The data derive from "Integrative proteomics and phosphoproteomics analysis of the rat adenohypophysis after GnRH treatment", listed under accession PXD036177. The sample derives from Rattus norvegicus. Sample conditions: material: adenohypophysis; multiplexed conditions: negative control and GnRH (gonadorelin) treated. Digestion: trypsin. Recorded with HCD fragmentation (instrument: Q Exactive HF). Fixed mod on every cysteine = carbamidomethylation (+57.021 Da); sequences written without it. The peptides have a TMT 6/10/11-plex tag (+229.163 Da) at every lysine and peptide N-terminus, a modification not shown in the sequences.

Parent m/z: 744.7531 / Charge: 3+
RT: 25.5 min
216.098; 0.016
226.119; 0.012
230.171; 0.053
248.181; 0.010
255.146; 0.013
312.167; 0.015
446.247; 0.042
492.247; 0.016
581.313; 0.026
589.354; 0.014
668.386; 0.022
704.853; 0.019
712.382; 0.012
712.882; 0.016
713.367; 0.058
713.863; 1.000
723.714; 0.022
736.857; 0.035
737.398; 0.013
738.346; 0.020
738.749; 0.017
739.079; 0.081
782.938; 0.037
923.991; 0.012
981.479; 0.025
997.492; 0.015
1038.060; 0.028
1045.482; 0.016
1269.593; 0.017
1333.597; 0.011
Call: RSPSRPLPEVTDEYK
Certainty: 60%
Other possibilities: nothing close
Peak labels:
230.17  tag ion
668.39  y3
738.75  precursor-H2O(3+)
739.08  precursor-NH3(3+)
782.94  b12(2+)
923.99  y14(2+)